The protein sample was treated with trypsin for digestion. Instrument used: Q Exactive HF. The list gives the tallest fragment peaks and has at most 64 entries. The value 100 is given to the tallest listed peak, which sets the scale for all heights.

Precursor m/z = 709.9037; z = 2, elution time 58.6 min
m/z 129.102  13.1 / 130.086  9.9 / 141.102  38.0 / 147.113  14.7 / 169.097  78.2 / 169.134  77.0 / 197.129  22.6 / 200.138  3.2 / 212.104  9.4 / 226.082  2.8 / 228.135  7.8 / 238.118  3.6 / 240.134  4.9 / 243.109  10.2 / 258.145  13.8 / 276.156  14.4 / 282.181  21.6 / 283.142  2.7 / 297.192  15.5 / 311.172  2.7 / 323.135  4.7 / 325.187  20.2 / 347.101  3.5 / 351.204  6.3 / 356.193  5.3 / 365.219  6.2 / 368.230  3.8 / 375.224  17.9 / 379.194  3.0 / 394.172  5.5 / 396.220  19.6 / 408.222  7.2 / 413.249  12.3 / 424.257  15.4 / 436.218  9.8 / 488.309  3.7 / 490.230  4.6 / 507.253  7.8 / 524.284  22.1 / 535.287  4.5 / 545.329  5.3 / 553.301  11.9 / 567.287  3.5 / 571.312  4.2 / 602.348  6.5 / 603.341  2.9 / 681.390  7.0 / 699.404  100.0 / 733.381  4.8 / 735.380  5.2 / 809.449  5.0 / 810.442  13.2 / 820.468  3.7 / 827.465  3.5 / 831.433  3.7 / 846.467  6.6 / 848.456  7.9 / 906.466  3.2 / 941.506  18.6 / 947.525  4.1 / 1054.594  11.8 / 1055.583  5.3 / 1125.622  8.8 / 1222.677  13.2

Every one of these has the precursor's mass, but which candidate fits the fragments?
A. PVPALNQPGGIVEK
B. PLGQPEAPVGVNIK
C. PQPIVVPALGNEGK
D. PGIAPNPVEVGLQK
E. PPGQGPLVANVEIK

A

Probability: 0.99
Fragment matches: 147.11: y1 | 276.16: y2 | 375.22: y3 | 488.31: y4 | 545.33: y5 | 602.35: y6 | 699.40: y7 | 827.47: y8 | 941.51: y9 | 1054.59: y10 | 1125.62: y11 | 1222.68: y12 | 197.13: b2 | 365.22: b4 | 129.10: y1-H2O | 130.09: y1-NH3 | 258.15: y2-H2O | 681.39: y7-H2O | 809.45: y8-H2O | 810.44: y8-NH3 | 169.13: a2 | 141.10: int(PA-CO) | 169.10: int(PA) | 200.14: int(LN-CO) | 212.10: int(PGG) | 228.14: int(LN) | 243.11: int(NQ) | 282.18: int(PAL) | 283.14: int(QPG) | 325.19: int(PGGI) | 356.19: int(LNQ) | 424.26: int(PGGIV) | 524.28: int(PALNQ) | 553.30: int(PGGIVE)